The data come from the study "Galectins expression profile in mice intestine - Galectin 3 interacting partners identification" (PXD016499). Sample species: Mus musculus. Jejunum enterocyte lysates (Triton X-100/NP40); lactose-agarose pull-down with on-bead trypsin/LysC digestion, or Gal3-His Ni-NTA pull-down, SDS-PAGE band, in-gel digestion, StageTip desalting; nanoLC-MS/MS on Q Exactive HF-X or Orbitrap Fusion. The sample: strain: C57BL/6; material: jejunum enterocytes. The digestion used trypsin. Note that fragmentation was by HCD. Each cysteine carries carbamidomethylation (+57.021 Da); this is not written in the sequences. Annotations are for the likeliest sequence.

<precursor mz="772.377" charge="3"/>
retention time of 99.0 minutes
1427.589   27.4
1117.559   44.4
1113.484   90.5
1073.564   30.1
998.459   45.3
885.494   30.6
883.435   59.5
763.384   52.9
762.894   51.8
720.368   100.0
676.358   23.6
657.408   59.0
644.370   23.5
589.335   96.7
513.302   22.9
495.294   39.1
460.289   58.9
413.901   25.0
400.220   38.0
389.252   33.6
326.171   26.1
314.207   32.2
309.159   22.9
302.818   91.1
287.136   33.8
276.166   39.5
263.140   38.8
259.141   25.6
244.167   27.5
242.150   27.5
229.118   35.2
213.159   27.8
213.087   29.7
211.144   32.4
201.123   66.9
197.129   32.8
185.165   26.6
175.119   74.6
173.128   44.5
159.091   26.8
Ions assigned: y_1 at 175.119 | internal VI-CO at 185.165 | internal ID-CO at 201.123 | internal VI at 213.159 | internal ID at 229.118 | internal GAL at 242.150 | y_2-NH3 at 259.141 | internal YV at 263.140 | y_2 at 276.166 | b_4 at 287.136 | y_3 at 389.252 | b_5 at 400.220 | y_4 at 460.289 | b_6-H2O at 495.294 | b_6 at 513.302 | y_5 at 589.335 | b_7 at 676.358 | y_6 at 720.368 | y_7 at 883.435 | y_8 at 998.459 | y_9 at 1113.484 | y_12 at 1427.589
Plausible peptides:
* GTGALIYVIDAQDDYMEALTR (0.99)
Mods: none | Matched intensity: 60% | Bond coverage: 14 of 20 | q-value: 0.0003 | Species: Mus musculus | Neutral mass: 2314.109 Da